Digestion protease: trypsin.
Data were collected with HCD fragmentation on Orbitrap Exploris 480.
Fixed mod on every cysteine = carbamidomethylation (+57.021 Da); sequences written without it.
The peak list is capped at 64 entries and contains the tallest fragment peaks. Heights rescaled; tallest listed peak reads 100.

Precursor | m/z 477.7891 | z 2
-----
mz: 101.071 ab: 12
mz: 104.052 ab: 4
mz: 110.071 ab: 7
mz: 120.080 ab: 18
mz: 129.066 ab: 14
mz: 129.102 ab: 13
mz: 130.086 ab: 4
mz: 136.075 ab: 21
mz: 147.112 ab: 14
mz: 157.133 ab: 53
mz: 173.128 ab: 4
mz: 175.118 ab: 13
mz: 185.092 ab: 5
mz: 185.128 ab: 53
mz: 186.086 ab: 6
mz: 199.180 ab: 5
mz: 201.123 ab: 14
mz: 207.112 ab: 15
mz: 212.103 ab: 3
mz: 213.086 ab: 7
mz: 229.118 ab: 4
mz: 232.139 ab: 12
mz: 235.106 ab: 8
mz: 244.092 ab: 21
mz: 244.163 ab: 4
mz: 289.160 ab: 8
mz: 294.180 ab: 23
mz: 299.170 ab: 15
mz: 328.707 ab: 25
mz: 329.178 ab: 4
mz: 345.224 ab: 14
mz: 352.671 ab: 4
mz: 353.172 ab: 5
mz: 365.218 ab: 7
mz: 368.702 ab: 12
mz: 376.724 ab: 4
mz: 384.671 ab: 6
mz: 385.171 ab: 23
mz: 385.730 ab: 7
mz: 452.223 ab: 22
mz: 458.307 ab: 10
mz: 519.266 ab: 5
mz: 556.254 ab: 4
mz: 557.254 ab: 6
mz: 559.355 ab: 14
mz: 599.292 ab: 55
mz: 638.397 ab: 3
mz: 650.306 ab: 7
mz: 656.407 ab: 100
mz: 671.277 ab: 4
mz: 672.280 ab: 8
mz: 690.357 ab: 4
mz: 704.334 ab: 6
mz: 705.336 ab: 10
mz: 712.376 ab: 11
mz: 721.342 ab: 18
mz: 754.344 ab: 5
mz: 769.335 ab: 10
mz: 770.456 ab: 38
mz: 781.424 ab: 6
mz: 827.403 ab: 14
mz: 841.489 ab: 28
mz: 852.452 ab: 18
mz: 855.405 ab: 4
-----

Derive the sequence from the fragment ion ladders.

For the precursor at m/z 477.7891 in charge state 2+, the neutral mass is 953.564 Da.

Beginning at water plus a proton (19.018), read the y ions from the C-terminus:
y1 175.118: +156.100 = R
y2 232.139: +57.021 = G
y3 345.224: +113.085 = L/I
y4 458.307: +113.083 = L/I
y5 559.355: +101.048 = T
y6 656.407: +97.052 = P
y7 770.456: +114.049 = N
y8 841.489: +71.033 = A
From the last y ion to the intact peptide (MH+): 113.08 = L/I

b series, N-terminal residue first, counted from a proton (1.007):
b2 185.128: +184.121 = possibly A + L/I
b3 299.170: +114.042 = N

We match the spectrum to IANPTILGR, calculated mass 953.566 Da. The ladders do not distinguish L from I.

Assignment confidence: confident, 99%
Ions assigned: y1+ (175.118), y2+ (232.139), y3+ (345.224), y4+ (458.307), y5+ (559.355), y6+ (656.407), y6++ (328.707), y7+ (770.456), y7++ (385.730), y8+ (841.489), b2+ (185.128), b3+ (299.170), y6-H2O+ (638.397), y7-H2O++ (376.724), a2+ (157.133), int AN (186.086), int NP (212.103)
Another precursor seems to contribute: GADIFYGGR [z=2] - b2+ (129.066), b3+ (244.092), y3+ (289.160), y4+ (452.223), y5+ (599.292), y6+ (712.376), y7+ (827.403)